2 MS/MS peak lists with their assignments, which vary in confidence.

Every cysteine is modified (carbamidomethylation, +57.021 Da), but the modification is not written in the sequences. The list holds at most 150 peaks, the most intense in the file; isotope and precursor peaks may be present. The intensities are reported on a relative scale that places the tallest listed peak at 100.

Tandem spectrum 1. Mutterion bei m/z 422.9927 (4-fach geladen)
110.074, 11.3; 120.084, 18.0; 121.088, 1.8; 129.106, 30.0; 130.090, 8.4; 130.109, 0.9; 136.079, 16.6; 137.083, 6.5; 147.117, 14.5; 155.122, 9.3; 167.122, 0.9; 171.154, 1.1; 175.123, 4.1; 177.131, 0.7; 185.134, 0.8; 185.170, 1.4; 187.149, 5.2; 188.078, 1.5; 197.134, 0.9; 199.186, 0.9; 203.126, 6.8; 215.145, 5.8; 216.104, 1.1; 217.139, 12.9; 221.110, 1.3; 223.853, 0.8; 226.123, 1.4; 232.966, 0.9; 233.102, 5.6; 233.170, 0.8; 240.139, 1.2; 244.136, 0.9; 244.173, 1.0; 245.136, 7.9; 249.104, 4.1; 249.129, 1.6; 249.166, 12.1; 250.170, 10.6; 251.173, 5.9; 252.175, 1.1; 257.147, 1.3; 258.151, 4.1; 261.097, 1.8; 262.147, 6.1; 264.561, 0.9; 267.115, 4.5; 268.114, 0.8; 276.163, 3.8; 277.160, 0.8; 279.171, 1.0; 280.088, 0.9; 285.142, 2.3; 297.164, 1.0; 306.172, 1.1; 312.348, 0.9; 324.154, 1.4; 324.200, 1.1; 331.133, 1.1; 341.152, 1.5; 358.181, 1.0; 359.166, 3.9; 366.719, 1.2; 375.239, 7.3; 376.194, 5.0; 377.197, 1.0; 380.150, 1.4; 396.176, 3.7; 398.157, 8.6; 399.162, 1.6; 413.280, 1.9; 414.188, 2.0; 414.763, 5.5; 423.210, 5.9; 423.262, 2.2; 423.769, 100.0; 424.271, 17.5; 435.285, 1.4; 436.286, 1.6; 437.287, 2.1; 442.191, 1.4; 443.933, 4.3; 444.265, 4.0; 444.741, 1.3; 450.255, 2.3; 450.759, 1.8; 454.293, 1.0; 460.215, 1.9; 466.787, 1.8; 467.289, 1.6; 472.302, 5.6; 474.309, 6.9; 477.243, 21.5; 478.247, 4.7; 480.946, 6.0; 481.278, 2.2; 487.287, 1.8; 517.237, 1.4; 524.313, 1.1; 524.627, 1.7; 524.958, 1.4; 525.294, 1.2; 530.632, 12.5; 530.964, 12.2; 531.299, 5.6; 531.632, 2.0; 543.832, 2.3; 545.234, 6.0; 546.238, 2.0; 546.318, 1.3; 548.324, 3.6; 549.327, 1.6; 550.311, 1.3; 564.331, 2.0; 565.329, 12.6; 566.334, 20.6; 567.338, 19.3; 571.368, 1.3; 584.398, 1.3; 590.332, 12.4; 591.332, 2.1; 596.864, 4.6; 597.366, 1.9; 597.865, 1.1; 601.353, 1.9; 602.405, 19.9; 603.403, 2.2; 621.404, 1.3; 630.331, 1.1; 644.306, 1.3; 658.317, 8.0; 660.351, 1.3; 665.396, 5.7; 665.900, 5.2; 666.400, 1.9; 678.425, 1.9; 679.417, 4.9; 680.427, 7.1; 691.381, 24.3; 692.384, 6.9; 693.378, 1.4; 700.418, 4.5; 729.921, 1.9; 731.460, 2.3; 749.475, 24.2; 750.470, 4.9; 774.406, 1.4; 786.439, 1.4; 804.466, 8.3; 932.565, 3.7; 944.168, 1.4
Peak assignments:
786.439  y7-H2O
564.331  y10-H2O++
240.139  b2-H2O
Rank 1: (ac)-KSTGKVNKITITNDK, 55%

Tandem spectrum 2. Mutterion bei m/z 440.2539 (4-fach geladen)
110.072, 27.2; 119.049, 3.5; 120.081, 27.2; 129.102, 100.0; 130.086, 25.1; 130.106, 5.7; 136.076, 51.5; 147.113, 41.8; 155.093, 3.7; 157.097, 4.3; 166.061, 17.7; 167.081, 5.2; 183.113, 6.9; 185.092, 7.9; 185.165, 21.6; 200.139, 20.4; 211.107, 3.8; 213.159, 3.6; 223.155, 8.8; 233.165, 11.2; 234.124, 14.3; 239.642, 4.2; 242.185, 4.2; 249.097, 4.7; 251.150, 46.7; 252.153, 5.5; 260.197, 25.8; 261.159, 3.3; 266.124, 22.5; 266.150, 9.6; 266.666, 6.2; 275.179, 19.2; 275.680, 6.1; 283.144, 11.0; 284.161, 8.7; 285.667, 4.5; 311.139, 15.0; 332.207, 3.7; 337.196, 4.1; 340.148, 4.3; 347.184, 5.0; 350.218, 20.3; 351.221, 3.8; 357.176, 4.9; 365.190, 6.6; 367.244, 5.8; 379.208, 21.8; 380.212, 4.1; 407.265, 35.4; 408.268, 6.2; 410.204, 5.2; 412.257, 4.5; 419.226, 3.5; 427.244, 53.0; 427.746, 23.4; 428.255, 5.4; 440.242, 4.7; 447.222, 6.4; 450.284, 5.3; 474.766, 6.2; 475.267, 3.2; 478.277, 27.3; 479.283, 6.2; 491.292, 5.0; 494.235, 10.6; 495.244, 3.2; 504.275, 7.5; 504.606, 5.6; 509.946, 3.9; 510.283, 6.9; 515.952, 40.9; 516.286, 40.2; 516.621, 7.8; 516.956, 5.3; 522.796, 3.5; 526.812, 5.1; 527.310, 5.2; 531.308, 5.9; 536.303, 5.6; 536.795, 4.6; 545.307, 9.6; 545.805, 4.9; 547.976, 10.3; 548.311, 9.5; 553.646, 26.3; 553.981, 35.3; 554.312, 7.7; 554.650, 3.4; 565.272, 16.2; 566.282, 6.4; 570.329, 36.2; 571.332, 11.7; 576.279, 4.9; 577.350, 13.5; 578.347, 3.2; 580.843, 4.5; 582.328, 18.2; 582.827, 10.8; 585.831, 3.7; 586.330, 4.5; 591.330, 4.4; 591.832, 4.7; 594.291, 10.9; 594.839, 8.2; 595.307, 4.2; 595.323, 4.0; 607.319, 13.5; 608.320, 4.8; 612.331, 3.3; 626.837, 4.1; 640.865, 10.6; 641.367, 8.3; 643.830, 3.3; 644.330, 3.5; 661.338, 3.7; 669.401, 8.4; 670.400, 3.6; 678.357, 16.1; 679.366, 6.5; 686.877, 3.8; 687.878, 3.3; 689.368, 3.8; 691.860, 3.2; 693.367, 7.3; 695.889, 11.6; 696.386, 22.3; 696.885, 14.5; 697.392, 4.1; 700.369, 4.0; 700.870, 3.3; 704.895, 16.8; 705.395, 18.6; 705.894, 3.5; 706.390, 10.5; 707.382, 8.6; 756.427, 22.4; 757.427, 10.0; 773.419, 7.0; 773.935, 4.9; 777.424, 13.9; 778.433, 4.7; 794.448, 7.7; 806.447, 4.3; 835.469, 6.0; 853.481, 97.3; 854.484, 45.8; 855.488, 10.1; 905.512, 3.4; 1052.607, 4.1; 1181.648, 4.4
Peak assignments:
147.113  y1 +K
260.197  y2 +I
407.265  y3 +F
570.329  y4 +Y
285.667  y4++
669.401  y5 +V
756.427  y6 +S
853.481  y7 +P
427.244  y7++
491.292  y8++ +K
1052.607  y9 +A
526.812  y9++
1181.648  y10 +E
591.330  y10++
640.865  y11++ +V
704.895  y12++ +Q
773.419  y13++ +H
515.952  y13+++
553.646  y14+++ +I
213.159  b2 +VI
350.218  b3 +H
478.277  b4 +Q
239.642  b4++
577.350  b5 +V
706.390  b6 +E
777.424  b7 +A
905.512  b8 +K
545.307  b10++ +PS
594.839  b11++ +V
806.447  b14++ +YFI
129.102  y1-H2O
130.086  y1-NH3
242.185  y2-H2O
835.469  y7-H2O
582.328  y10-H2O++
695.889  y12-H2O++
696.386  y12-NH3++
332.207  b3-H2O
536.303  b10-H2O++
536.795  b10-NH3++
585.831  b11-H2O++
586.330  b11-NH3++
185.165  a2
450.284  a4
157.097  internal PS-CO
167.081  internal PS-H2O
185.092  internal PS
200.139  internal AK
223.155  internal IH-CO
233.165  internal FI-CO
251.150  internal IH
261.159  internal FI
266.124  internal HQ
266.150  internal PSV-H2O
283.144  internal YF-CO
284.161  internal PSV
311.139  internal YF
357.176  internal QVE
365.190  internal HQV
379.208  internal IHQ
410.204  internal VYF
412.257  internal KPSV
447.222  internal PSVY
494.235  internal HQVE
594.291  internal PSVYF
110.072  immonium H
120.081  immonium F
136.076  immonium Y
130.106  y1-H2O iso1
252.153  internal IH iso1
351.221  b3 iso1
380.212  internal IHQ iso1
408.268  y3 iso1
427.746  y7++ iso1
479.283  b4 iso1
516.286  y13+++ iso1
516.621  y13+++ iso2
516.956  y13+++ iso3
527.310  y9++ iso1
545.805  b10++ iso1
553.981  y14+++ iso1
554.312  y14+++ iso2
554.650  y14+++ iso3
571.332  y4 iso1
582.827  y10-H2O++ iso1
591.832  y10++ iso1
641.367  y11++ iso1
670.400  y5 iso1
696.885  y12-NH3++ iso1
697.392  y12-NH3++ iso2
705.395  y12++ iso1
705.894  y12++ iso2
757.427  y6 iso1
778.433  b7 iso1
854.484  y7 iso1
855.488  y7 iso2
Rank 1: VIHQVEAKPSVYFIK, 99%

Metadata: Sample organism: Homo sapiens. Precursor fragmentation: HCD.